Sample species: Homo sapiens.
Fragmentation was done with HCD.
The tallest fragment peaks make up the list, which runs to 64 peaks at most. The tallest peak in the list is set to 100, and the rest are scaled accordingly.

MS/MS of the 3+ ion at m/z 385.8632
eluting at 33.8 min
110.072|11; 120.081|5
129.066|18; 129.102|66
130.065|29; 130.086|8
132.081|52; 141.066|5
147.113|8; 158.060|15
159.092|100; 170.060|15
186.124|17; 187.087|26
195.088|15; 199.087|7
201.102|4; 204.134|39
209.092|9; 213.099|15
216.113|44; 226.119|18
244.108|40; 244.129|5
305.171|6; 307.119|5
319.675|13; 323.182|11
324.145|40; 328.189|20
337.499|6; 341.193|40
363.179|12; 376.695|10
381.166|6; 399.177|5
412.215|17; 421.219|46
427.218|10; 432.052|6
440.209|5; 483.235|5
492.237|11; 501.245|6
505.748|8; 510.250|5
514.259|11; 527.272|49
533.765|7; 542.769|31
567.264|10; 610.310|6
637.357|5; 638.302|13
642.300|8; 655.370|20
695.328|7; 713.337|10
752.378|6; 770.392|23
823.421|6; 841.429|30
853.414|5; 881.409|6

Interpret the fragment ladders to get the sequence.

Precursor m/z = 385.8632, charge = 3+, neutral mass = 1154.568 Da.

Take water plus a proton (19.018) as the start and read the y series from the C-terminus:
y1 147.113: +128.095 = K
y2 204.134: +57.021 = G
y3 341.193: +137.059 = H
y4 527.272: +186.079 = W
y5 655.370: +128.098 = K
y6 770.392: +115.022 = D
y7 841.429: +71.037 = A
Step from the last y ion to MH+: 314.15 = a gap that could be Q + W

Reading, N- to C-terminus: {314.15}ADKWHGK (unresolved stretches are given as masses).

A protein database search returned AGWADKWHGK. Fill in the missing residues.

314.15 Da is AGW, whose residues add up to 314.138.
Peptide mass: 1154.562 Da (calculated).

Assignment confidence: 99%
Fragment matches: 110.072: immonium H | 129.066: b2 | 129.102: y1-H2O | 130.086: y1-NH3 | 147.113: y1 | 159.092: immonium W | 186.124: y2-H2O | 195.088: internal HG | 204.134: y2 | 216.113: internal GW-CO | 244.108: internal GW | 244.129: internal DK | 319.675: y5-NH3^2+ | 323.182: y3-H2O | 324.145: internal WH | 328.189: y5^2+ | 341.193: y3 | 376.695: y6-H2O^2+ | 381.166: internal WHG | 412.215: y7-H2O^2+ | 421.219: y7^2+ | 501.245: internal WADK | 505.748: y8-NH3^2+ | 510.250: y4-NH3 | 514.259: y8^2+ | 527.272: y4 | 533.765: y9-H2O^2+ | 542.769: y9^2+ | 567.264: internal DKWH | 655.370: y5 | 752.378: y6-H2O | 770.392: y6 | 823.421: y7-H2O | 841.429: y7